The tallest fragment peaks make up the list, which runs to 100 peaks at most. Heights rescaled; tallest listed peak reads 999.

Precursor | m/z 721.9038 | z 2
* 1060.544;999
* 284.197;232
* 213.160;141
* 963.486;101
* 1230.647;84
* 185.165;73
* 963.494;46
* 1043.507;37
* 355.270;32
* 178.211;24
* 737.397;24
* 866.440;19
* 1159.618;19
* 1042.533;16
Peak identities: 737.40 = y6, 866.44 = y7 +E, 963.49 = y8 +P, 1060.54 = y9 +P, 1159.62 = y10 +V, 1230.65 = y11 +A, 213.16 = b2 +LV, 284.20 = b3 +A, 1042.53 = y9-H2O, 1043.51 = y9-NH3, 185.17 = a2
Peptide matches: {"LVAVPPELFQSSR": "99%"}
Calculated monoisotopic mass: 1441.7929 Da | Mass error: +0.1 ppm | Intensity explained: 94% | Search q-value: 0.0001 | Observed mass: 1441.793 Da

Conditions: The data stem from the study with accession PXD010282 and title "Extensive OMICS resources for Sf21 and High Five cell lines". Species listed for the study: Spodoptera frugiperda and Trichoplusia ni. Sample details: strain: High Five; material: cells; extract: tryptic peptides, high pH reversed-phase prefractionated; method: MaxQuant Andromeda peak list, HCD FTMS. Cleaved with trypsin. Where isotope peaks gave a fragment's charge, it was converted to its singly charged m/z.